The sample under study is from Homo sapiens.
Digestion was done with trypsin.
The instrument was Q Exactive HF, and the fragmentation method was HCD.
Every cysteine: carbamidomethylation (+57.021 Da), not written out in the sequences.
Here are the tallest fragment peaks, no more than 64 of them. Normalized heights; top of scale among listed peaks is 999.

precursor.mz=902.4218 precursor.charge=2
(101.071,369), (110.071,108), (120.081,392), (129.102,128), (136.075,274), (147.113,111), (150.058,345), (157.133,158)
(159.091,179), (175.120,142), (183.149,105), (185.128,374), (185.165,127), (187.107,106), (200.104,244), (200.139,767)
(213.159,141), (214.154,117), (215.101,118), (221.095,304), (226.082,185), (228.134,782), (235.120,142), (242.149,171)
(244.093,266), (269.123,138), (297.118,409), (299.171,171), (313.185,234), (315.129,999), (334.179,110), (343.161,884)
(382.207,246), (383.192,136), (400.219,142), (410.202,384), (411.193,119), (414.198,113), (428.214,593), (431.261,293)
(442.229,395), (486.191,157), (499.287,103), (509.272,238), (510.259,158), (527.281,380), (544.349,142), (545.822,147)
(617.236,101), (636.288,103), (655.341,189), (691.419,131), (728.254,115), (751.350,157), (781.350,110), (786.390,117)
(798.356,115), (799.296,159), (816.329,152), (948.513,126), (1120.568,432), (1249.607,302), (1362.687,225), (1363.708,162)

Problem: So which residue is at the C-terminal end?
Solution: Methionine (M).

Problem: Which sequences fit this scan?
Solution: ENALVQMADGNQAQLAM
Confidence in the match: 0.99

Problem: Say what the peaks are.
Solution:
mz,ion
150.058,y1
221.095,y2
334.179,y3
244.093,b2
315.129,b3
428.214,b4
527.281,b5
655.341,b6
226.082,b2-H2O
297.118,b3-H2O
410.202,b4-H2O
509.272,b5-H2O
510.259,b5-NH3
400.219,a4
499.287,a5
299.171,int NAL
313.185,int AQL
101.071,immonium Q